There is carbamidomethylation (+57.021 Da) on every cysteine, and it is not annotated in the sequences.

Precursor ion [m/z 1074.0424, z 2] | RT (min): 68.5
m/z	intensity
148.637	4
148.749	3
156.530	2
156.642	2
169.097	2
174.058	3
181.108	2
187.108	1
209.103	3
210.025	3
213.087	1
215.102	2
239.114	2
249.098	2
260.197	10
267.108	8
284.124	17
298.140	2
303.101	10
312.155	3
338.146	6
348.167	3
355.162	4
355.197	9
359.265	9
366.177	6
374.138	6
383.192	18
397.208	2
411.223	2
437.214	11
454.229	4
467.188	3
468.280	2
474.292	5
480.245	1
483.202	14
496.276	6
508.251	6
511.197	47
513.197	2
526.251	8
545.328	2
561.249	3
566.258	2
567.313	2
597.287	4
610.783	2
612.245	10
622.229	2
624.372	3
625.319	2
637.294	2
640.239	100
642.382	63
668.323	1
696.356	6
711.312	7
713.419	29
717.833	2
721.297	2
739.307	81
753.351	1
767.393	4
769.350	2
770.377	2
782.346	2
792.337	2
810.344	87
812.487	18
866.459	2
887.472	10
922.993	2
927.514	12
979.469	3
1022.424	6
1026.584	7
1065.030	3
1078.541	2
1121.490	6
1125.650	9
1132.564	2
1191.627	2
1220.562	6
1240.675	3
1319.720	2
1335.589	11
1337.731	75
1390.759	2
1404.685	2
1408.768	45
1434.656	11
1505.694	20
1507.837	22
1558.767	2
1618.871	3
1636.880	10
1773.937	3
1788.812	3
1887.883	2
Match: [+42.0106]-MEAHEVAPDVVDVAPADVIK
Confidence: near certain
Modified residues: acetylation on the N-terminus
Elemental formula: C94H151N23O32S
Precursor mass error: +4.0 ppm
Intensity explained: 92%
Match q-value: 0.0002
Source protein: Phosphatidylethanolamine-binding protein (PLOB_00002751, A0ABN8N6D7)
What each peak is:
640.239	b5+
810.344	b7+
739.307	b6+
1337.731	y13+
642.382	y6+
511.197	b4+
1408.768	y14+
713.419	y7+
1507.837	y15+
1505.694	b14+
383.192	internal-VAPD
812.487	y8+
284.124	internal-APD
483.202	a4+
927.514	y9+
1434.656	b13+
437.214	internal-AHEV
1335.589	b12+
887.472	y17++
1636.880	y16+
303.101	b2+
260.197	y2+
612.245	a5+
359.265	y3+
1125.650	y11+
267.108	internal-HE
526.251	internal-PDVVD
711.312	a6+
1026.584	y10+
496.276	internal-PADVI
1121.490	b10+
1022.424	b9+
1220.562	b11+
338.146	internal-EAH
366.177	internal-HEV
374.138	b3+
474.292	y4+
355.162	internal-APAD
1065.030	p-H2O++
561.249	b10++
1240.675	y12+
209.103	internal-AH
1788.812	b17+
174.058	b1+
348.167	internal-HEV-H2O
1773.937	y17+
1618.871	y16-H2O+
467.188	internal-EAHE
624.372	y6-H2O+
312.155	internal-PDV
625.319	internal-PDVVDV
721.297	b6-H2O+
169.097	internal-AP
622.229	b5-H2O+
181.108	internal-AH-CO
792.337	b7-H2O+
922.993	y18++
610.783	b11++
239.114	internal-HE-CO
411.223	internal-PDVV
1887.883	b18+
782.346	a7+
215.102	internal-DV
545.328	y5+
1319.720	y13-H2O+
717.833	b13++
397.208	internal-EVAP
249.098	internal-HE-H2O
1390.759	y14-H2O+
213.087	internal-PD
753.351	b14++
187.108	internal-DV-CO

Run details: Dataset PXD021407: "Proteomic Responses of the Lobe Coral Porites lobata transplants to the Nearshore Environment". The analysed material came from Porites lobata. The protease here was trypsin. Measured on Q Exactive (HCD).